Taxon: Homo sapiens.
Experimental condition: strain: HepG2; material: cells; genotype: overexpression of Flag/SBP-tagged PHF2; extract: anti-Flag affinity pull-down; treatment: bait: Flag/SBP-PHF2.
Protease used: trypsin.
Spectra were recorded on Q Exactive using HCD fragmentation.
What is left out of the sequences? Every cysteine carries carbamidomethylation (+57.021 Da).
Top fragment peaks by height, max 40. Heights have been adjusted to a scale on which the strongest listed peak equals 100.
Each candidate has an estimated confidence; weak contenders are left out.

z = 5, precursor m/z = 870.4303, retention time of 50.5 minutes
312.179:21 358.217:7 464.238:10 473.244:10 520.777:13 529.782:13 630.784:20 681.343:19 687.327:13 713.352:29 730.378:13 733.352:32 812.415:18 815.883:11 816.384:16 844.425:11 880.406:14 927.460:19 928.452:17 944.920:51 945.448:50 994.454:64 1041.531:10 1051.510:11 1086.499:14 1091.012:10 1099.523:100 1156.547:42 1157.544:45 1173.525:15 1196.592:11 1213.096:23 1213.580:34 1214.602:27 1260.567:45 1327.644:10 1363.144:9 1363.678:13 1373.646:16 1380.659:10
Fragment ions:
312.179  y2 +HR
713.352  y5 +CQI
812.415  y6 +V
1086.499  y8 +NC
1173.525  y9 +S
1260.567  y10 +S
630.784  y10^2+
1373.646  y11 +L
687.327  y11^2+
815.883  y13^2+ +EQ
880.406  y14^2+ +E
944.920  y15^2+ +E
994.454  y16^2+ +V
1099.523  y18^2+ +PL
733.352  y18^3+
1156.547  y19^2+ +N
1213.096  y20^2+ +L
1327.644  y22^2+ +TQ
358.217  b3 +LLM
730.378  b7
844.425  b8 +N
1091.012  y18-17^2+
927.460  b9-18
928.452  b9-17
1041.531  b10-17
1214.602  b12-18
816.384  y13^2+ iso1
Suggested sequence: LLMSDGLNTLSSFMLATQLNPLVEEEQLSSNCVCQIHR, probability 0.99
Modifications: only the fixed ones
Molecular formula: C184H303N51O62S4
Theoretical neutral mass: 4347.1007 Da
Explained intensity: 73%
Backbone bonds with an ion: 18 of 37
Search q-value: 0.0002
Organism: Homo sapiens
Neutral mass: 4347.115 Da
Order not fixed by the main ion series: L1-M3, S4-L7, T9-A16, T17-Q18, P21-L22, E26-Q27, N31-C32, C34-I36, H37-R38